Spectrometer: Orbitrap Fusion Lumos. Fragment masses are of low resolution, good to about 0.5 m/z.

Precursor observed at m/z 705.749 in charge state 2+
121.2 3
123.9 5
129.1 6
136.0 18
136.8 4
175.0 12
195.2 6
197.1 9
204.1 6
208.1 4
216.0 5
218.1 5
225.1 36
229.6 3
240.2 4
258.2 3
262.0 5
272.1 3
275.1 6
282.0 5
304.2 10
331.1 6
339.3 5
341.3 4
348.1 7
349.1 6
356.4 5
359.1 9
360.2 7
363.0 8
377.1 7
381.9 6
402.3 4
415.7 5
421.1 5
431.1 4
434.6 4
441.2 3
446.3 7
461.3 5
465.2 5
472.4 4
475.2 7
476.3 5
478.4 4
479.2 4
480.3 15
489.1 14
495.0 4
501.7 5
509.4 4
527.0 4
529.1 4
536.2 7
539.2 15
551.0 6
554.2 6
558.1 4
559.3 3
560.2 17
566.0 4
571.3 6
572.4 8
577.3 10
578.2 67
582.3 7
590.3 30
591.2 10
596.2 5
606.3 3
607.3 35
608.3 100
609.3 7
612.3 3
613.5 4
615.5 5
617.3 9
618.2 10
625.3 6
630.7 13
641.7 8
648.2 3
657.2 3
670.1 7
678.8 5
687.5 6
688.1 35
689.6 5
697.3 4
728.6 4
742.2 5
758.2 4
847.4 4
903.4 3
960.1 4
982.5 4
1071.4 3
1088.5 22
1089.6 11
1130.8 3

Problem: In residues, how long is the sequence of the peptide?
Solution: 15 residues in total.

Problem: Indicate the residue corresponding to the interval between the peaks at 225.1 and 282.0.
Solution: Observed difference: 56.9. Matching residue: glycine (G). Residue mass: 57.0.

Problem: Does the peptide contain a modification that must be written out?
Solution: Yes, this peptide carries phosphorylation on S14.

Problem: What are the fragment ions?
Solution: y1-H2O at 129.1, a2 at 197.1, b2 at 225.1, b3 at 282.0, y3-H3PO4 at 331.1, y4-H3PO4 at 446.3, y6-H3PO4 at 560.2, b7 at 582.3, y7-H3PO4 at 617.3, y10-H3PO4 at 903.4, b12 at 982.5, y13-H3PO4 at 1088.5, y13-H3PO4 isotope at 1089.6

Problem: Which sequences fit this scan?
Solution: SHGGAGDNGGGDDS(ph)K
Match confidence: confident

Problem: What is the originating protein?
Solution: SPARC-like protein 1 (Sparcl1, P70663), residues 328 to 342.